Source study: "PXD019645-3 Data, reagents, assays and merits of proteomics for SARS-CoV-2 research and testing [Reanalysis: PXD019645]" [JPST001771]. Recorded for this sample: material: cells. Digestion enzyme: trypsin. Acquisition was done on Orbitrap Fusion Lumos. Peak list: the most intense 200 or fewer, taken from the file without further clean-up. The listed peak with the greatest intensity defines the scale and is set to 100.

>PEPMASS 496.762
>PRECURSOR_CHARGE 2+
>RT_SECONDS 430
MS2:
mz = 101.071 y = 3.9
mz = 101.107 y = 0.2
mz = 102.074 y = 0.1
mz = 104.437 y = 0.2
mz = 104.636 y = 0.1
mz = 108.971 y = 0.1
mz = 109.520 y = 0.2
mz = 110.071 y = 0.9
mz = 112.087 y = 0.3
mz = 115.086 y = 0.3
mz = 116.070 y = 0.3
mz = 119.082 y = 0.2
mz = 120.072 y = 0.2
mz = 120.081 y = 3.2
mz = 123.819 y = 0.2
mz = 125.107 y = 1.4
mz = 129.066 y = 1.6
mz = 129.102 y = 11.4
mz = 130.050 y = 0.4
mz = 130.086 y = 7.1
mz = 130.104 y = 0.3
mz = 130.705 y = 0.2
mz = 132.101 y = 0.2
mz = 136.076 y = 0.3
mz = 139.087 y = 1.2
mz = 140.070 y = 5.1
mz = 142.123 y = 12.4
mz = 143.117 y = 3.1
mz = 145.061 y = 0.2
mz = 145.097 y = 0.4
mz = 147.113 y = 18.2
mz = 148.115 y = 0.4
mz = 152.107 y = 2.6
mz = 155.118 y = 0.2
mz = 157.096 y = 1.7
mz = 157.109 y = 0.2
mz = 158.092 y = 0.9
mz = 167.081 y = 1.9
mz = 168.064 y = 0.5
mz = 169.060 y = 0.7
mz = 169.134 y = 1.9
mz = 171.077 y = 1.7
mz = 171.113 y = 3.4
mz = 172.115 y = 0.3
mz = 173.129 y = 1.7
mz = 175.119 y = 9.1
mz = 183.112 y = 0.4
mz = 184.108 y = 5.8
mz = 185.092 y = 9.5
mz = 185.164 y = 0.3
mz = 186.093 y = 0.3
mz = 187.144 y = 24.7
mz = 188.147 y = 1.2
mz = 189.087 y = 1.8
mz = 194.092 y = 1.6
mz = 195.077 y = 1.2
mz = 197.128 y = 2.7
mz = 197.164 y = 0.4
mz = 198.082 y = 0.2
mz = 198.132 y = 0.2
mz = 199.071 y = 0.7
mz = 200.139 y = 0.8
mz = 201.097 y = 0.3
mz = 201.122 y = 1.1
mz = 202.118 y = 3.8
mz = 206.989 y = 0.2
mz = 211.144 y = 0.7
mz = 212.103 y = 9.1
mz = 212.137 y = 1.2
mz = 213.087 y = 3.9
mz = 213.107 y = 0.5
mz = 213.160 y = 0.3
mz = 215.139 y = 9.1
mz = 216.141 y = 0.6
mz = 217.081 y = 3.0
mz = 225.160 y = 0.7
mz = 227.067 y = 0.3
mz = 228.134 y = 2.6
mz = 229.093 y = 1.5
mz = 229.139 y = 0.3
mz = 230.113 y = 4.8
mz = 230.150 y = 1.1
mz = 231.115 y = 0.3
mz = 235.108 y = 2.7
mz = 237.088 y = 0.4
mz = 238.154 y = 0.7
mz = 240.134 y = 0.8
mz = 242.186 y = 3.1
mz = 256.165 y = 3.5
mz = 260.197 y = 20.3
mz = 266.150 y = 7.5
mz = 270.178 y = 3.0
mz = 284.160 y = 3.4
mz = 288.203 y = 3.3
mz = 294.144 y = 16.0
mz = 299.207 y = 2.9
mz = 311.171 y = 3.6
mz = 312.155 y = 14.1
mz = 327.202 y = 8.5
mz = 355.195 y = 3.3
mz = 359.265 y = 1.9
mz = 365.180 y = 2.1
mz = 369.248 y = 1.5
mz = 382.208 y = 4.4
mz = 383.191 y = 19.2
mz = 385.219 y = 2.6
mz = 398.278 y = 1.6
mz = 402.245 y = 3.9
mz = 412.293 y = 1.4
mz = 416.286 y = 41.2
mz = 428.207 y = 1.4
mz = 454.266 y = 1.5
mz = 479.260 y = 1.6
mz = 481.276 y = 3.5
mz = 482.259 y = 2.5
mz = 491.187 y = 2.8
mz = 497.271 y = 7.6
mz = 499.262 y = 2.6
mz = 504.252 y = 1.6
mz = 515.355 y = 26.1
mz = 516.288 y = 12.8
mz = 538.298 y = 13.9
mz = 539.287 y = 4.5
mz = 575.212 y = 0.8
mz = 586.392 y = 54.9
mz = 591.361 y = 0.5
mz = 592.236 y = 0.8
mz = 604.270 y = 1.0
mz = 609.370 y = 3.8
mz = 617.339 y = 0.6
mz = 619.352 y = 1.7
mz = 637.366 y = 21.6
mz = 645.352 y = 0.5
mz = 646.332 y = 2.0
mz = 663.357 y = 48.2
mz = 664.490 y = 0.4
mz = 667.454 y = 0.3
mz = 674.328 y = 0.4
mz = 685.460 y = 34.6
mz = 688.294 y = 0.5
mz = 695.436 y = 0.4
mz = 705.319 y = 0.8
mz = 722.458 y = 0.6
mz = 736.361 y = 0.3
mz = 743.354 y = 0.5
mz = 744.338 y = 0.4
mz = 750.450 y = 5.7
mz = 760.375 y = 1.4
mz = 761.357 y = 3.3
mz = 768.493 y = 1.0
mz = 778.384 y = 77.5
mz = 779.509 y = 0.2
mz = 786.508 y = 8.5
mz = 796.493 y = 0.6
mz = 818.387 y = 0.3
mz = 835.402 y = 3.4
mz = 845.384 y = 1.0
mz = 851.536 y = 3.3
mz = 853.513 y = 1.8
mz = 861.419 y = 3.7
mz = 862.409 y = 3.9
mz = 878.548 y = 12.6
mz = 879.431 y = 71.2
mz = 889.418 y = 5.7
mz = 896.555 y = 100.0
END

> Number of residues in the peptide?
A total of 8 residues.

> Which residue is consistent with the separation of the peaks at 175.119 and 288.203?
A residue mass of 113.084, that of leucine or isoleucine (L/I), matches the observed gap of 113.084.

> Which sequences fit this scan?
#1 ITDFNNIR | 99%

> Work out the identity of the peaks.
175.12 y_1, 288.20 y_2, 402.25 y_3, 516.29 y_4, 663.36 y_5, 778.38 y_6, 879.43 y_7, 215.14 b_2, 705.32 b_6, 157.11 y_1-18, 158.09 y_1-17, 385.22 y_3-17, 499.26 y_4-17, 646.33 y_5-17, 760.38 y_6-18, 761.36 y_6-17, 861.42 y_7-18, 862.41 y_7-17, 197.13 b_2-18, 312.16 b_3-18, 688.29 b_6-17, 187.14 a_2, 491.19 int. DFNN, 112.09 imm(R-17), 120.08 imm(F), 188.15 a_2 13C, 198.13 b_2-18 13C, 216.14 b_2 13C

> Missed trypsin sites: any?
Missed sites: 0.

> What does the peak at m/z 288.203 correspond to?
For m/z 288.203, the assignment is y_2: the last 2 residues (IR), charge 1+.